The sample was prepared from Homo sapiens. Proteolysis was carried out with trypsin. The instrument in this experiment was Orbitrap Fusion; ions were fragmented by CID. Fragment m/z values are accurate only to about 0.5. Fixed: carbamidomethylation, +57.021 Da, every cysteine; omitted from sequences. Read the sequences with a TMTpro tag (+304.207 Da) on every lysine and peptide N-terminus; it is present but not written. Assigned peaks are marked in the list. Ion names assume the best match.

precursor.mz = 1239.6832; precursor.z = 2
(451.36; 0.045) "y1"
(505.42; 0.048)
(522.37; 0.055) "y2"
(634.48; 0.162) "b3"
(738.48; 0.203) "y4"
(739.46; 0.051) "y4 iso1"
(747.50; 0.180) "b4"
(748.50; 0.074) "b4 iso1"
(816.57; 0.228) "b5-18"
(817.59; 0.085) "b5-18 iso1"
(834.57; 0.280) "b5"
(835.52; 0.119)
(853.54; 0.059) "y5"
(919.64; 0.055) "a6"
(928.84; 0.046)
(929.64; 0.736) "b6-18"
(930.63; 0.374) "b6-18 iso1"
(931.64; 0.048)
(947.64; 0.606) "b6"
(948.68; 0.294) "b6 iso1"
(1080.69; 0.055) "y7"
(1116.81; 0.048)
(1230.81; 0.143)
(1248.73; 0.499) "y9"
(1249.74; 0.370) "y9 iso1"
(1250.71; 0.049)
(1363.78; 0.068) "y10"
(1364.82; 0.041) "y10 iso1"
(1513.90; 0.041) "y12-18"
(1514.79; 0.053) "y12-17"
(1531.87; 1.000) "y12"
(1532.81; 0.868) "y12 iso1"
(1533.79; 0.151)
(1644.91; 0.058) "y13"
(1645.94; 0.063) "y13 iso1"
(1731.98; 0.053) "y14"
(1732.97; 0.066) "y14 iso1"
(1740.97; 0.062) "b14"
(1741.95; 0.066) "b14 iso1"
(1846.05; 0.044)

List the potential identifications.
TVELSIPADPANLDSEAK
Assignment confidence: 99%

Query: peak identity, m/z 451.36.
The signal at m/z 451.36 corresponds to y1, namely the last residue (K), charge 1+.

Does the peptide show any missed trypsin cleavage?
It has none.